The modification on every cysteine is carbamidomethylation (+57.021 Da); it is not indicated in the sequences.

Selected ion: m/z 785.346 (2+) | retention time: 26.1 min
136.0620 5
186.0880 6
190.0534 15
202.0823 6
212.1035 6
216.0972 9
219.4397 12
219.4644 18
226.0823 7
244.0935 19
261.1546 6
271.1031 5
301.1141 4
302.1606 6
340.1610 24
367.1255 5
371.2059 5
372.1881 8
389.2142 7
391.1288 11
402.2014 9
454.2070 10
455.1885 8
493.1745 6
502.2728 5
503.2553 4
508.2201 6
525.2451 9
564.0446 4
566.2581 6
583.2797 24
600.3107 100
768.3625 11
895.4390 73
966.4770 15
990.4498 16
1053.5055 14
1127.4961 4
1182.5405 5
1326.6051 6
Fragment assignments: {"502.2728": "y4", "895.4390": "y8", "966.4770": "y9", "1053.5055": "y10", "1182.5405": "y11", "1326.6051": "y13", "244.0935": "b2", "301.1141": "b3", "226.0823": "b2-H2O", "216.0972": "a2"}
Top candidate: NEGSESAPE[Dehydrated]GQAQQR (confidence 85%); or something unlisted (confidence 15%)
PTMs: dehydration on E9
Elemental formula: C61H96N22O27
Monoisotopic mass: 1568.6815 Da
Share of listed intensity explained: 30%
Cleavages seen: 7 of 14
From protein: Y-box-binding protein 1 (YBX1, P67809)
Neutral mass: 1568.677 Da
Residues the ladder does not order: N1-E2, P8-Q11, A12-R15

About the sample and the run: The sample was sourced from Homo sapiens. Sample details: material: CD4+ T helper cells (TH0 culture); treatment: UV crosslinking; extract: oligo-dT RNA interactome capture eluate, RNase treated. Proteins were cut into peptides with trypsin. Spectra were recorded on Q Exactive HF using HCD fragmentation.